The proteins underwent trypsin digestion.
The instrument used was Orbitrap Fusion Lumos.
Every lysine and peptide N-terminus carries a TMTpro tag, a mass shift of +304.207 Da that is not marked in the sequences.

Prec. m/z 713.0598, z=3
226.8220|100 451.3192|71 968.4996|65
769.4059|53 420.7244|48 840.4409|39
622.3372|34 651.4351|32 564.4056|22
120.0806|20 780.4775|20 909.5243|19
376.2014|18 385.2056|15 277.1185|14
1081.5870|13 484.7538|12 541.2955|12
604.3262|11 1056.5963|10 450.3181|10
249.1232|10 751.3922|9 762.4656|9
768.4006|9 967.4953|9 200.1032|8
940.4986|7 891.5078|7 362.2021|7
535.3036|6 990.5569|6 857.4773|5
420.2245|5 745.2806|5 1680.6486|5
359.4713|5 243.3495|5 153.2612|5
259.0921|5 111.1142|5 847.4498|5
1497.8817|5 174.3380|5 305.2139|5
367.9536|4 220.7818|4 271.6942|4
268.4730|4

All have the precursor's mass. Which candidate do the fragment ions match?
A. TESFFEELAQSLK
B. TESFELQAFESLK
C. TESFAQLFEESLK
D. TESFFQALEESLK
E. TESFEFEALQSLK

C - TESFAQLFEESLK. Matching the b and y ions to the spectrum gives 6 for A, 7 for B, 12 for C, 8 for D and 6 for E.

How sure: 99%
Fragment assignments: 120.08 = F immonium, 200.10 = internal AQ, 249.12 = internal FE-CO, 259.09 = internal EE, 277.12 = internal FE, 305.21 = cleaved tag, 451.32 = y1, 535.30 = b2, 564.41 = y2, 604.33 = b3-H2O, 622.34 = b3, 651.44 = y3, 751.39 = b4-H2O, 762.47 = y4-H2O, 769.41 = b4, 780.48 = y4, 840.44 = b5, 891.51 = y5-H2O, 909.52 = y5, 968.50 = b6, 1056.60 = y6, 1081.59 = b7